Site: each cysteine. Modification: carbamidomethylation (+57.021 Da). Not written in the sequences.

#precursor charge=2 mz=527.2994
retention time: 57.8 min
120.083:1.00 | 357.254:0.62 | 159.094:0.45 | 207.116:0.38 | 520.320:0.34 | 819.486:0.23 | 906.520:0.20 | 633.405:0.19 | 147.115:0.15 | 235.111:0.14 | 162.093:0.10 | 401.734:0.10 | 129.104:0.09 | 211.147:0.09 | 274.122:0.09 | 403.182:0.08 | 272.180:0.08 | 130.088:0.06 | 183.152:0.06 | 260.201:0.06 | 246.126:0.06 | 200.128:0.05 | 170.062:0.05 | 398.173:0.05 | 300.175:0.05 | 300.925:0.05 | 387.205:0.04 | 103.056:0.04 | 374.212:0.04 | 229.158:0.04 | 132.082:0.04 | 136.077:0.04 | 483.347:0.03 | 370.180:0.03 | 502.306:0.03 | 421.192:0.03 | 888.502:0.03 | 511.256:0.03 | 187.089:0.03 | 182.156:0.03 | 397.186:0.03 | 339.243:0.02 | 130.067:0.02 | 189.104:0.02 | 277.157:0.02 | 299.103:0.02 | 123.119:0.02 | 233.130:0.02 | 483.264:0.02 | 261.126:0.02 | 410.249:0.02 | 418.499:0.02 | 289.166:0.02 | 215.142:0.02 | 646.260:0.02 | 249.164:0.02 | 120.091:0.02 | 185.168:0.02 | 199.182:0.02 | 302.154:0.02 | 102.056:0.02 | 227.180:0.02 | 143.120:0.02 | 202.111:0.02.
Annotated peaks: immonium F at 120.083, y3 at 357.254, immonium W at 159.094, a2 at 207.116, y4 at 520.320, y6 at 819.486, y7 at 906.520, y5 at 633.405, y1 at 147.115, b2 at 235.111, y6-NH3^2 at 401.734, y1-H2O at 129.104, int(PL) at 211.147, int(SW) at 274.122, b3-H2O at 403.182, int(WI-CO) at 272.180, y1-NH3 at 130.088, int(PL-CO) at 183.152, y2 at 260.201, int(SW-CO) at 246.126, int(WI) at 300.175, int(SWI) at 387.205, int(IYP) at 374.212, immonium Y at 136.077, y4-H2O at 502.306, b3 at 421.192, y7-H2O at 888.502, y3-H2O at 339.243, int(IY) at 277.157, int(YP-CO) at 233.130, int(YP) at 261.126, y6^2 at 410.249, int(IY-CO) at 249.164
Best hit: FSWIYPLK
Assignment confidence: secure, 99%
Next best: none close
Chemical formula: C55H76N10O11
Precursor mass error: +14.0 ppm
Matched intensity: 85%
Observed mass: 1052.584 Da
Residues whose order the peaks leave open: none

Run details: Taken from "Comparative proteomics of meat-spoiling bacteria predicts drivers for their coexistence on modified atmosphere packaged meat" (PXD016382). Conditions of this sample: material: bacterial cells; medium: meat simulation medium; time: exponential growth phase. The digestion used trypsin. Setup: Q Exactive HF-X, HCD.